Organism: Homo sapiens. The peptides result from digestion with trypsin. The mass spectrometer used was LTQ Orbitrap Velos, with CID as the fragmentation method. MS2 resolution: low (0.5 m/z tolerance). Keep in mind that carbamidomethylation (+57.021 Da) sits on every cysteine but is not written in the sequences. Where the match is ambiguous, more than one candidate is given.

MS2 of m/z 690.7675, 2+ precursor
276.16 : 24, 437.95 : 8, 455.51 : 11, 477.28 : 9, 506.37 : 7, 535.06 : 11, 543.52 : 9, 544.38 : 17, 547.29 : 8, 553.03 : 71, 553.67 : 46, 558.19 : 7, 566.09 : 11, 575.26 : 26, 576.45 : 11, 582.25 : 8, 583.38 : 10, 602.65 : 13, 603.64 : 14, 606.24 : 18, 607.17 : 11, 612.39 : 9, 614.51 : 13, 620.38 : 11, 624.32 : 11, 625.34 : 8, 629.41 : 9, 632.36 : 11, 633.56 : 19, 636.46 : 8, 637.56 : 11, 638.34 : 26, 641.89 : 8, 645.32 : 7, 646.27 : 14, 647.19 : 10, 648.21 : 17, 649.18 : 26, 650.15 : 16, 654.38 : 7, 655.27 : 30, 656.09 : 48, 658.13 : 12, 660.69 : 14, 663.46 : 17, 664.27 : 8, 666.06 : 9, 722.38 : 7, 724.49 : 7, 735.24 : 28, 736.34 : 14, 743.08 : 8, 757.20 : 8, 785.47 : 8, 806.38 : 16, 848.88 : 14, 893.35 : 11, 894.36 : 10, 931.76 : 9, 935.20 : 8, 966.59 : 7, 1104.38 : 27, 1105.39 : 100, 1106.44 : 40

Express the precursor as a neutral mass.
1379.520 Da. Working: subtract the proton mass 1.00728 from the m/z, then multiply by 2.

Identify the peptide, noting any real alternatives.
DCPDSAEEYER[Label:13C(6)15N(4)] 99%

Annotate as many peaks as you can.
1105.39: y9, 553.03: y9^2, 1106.44: y9 13C, 735.24: y5, 575.26: b5, 276.16: b2, 633.56: y10^2, 606.24: y4, 806.38: y6, 646.27: b6, 736.34: y5 13C, 893.35: y7, 576.45: b5 13C, 477.28: y3, 757.20: b7-18, 558.19: b5-17

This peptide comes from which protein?
Cytoplasmic FMR1-interacting protein 1 (CYFIP1, Q7L576), residues 427 to 437.

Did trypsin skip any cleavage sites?
None present.

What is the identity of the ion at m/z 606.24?
Ion: y4. m/z: 606.24. Corresponds to the last 4 residues (EYER), charge 1+.

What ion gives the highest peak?
That's y9 at m/z 1105.39, in other words the last 9 residues (PDSAEEYER), charge 1+.